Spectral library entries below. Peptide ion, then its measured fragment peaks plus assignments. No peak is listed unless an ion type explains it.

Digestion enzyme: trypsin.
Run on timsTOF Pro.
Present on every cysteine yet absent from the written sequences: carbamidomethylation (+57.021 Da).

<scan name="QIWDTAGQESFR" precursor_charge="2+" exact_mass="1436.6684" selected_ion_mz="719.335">
<mass>274.113 302.110 392.181 403.159 409.218 411.193 428.224 525.233 526.220 538.253 543.256 598.764 627.267 646.289 649.297 655.311 655.813 666.307 697.323 698.307 710.331 723.335 776.372 777.338 794.368 895.418 1010.442 1196.519</mass>
<intensity>64 58 47 127 165 73 201 113 187 458 90 201 392 72 92 50 58 246 84 105 999 940 58 79 929 734 579 679</intensity>
<label>"internal-WD-CO" "internal-WD" "y3-NH3" "internal-WDT" "y3" "b3-NH3" "b3" "b4-H2O" "b4-NH3" "y4" "b4" "y10^2" "b5-NH3" "y11-H2O^2" "y5-NH3" "y11^2" "y11^2 13C" "y5" "b6-H2O" "b6-NH3" "precursor-H2O^2" "y6" "y7-H2O" "y7-NH3" "y7" "y8" "y9" "y10"</label>
</scan>
Conf.: 99%